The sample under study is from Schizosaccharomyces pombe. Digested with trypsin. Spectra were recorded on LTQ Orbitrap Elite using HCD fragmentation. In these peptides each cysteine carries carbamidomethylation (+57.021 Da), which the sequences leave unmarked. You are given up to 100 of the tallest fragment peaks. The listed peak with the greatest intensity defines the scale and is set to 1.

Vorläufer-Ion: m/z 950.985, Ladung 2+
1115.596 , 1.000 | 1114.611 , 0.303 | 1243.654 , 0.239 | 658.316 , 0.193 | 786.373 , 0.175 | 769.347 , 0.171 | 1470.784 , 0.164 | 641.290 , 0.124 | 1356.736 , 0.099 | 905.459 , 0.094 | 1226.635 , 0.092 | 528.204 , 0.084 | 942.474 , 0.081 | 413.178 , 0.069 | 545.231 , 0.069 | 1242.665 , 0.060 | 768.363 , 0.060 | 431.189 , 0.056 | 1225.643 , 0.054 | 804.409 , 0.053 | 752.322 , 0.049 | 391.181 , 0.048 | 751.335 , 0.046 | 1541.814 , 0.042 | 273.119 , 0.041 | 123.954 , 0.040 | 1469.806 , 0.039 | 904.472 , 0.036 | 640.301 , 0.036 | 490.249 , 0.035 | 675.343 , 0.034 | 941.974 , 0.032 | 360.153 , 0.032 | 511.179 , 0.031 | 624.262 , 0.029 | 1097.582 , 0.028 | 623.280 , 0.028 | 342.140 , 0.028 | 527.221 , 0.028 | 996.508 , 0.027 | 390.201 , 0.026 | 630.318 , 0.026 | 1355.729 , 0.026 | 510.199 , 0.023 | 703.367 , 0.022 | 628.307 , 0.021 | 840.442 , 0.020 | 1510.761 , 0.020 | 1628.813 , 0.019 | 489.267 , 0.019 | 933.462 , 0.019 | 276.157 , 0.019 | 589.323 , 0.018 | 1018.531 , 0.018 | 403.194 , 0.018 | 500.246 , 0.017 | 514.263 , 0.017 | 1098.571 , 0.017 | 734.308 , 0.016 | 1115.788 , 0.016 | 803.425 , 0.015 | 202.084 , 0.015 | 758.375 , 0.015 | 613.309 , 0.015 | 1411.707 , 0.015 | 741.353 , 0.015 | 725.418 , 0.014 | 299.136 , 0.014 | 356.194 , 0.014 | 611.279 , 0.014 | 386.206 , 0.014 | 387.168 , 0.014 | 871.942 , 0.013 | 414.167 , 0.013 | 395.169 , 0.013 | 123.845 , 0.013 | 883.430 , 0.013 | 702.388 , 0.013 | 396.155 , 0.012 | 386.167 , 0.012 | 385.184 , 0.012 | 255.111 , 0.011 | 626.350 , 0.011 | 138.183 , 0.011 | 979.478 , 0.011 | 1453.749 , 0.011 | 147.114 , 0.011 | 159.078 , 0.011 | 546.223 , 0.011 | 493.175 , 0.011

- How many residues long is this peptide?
  The peptide is 18 residues long.

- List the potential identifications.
  1. SANSANLQPITTNVVN(+0.98)EK 95%

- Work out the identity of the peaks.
  147.114: y1
159.078: b2
202.084: internal NS
255.111: b3-H2O
273.119: b3
276.157: y2
342.140: b4-H2O
356.194: internal NLQ
360.153: b4
386.206: internal SANL
391.181: y3
403.194: a5
413.178: b5-H2O
414.167: b5-NH3
431.189: b5
490.249: y4
527.221: b6-H2O
528.204: b6-NH3
545.231: b6
589.323: y5
626.350: internal PITTNV
630.318: a7
640.301: b7-H2O
641.290: b7-NH3
658.316: b7
703.367: y6
758.375: a8
768.363: b8-H2O
769.347: b8-NH3
786.373: b8
804.409: y7
871.942: y16++
883.430: b9
905.459: y8
941.974: parent-H2O++
942.474: parent-NH3++
979.478: b10-NH3
996.508: b10
1018.531: y9
1097.582: y10-H2O
1098.571: y10-NH3
1115.596: y10
1225.643: y11-H2O
1226.635: y11-NH3
1243.654: y11
1356.736: y12
1411.707: b14
1453.749: y13-NH3
1470.784: y13
1510.761: b15
1541.814: y14

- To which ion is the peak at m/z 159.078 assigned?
  You are looking at b2 at m/z 159.078, which corresponds to the first 2 residues (SA), charge 1+.

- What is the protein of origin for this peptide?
  Pre-mRNA-splicing factor cwf28 (cwf28, O43031), residues 152 to 169.